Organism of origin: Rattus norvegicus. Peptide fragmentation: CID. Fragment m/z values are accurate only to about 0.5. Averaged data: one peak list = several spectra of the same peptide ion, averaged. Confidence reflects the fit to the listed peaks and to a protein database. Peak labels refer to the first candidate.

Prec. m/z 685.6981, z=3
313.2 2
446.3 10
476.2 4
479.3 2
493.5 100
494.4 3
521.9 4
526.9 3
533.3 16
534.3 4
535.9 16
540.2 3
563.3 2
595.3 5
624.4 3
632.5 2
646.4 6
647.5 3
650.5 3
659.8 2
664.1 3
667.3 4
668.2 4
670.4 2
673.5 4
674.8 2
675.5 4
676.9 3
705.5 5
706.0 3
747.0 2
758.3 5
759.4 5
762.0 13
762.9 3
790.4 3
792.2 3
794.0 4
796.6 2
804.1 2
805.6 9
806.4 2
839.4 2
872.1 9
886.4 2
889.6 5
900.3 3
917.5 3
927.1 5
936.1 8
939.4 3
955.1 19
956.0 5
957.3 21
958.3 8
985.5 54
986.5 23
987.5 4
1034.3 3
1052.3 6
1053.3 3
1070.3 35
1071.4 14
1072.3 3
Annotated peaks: b3 at 313.2, y3 at 446.3, b4 at 476.2, y8^2 at 493.5, y4 at 533.3, y4 13C at 534.3, b10^2 at 535.9, b5 at 563.3, y5 at 646.4, y5 13C at 647.5, y11^2 at 659.8, y13^2 at 747.0, b14^2 at 762.0, y14^2 at 790.4, b15^2 at 805.6, y15^2 at 872.1, b8 at 900.3, y16^2 at 936.1, b17^2 at 955.1, b9 at 957.3, b9 13C at 958.3, y8 at 985.5, y8 13C at 986.5, b10 at 1070.3, b10 13C at 1071.4
Match: ALQYSSSYGIPELLSWLK (very high, 99%)
Elemental formula: C97H147N21O28
Monoisotopic mass: 2054.0724 Da
Matched intensity: 75%
Source protein: Kynurenine/alpha-aminoadipate aminotransferase, mitochondrial (Aadat, Q64602)
Protein positions: 71-88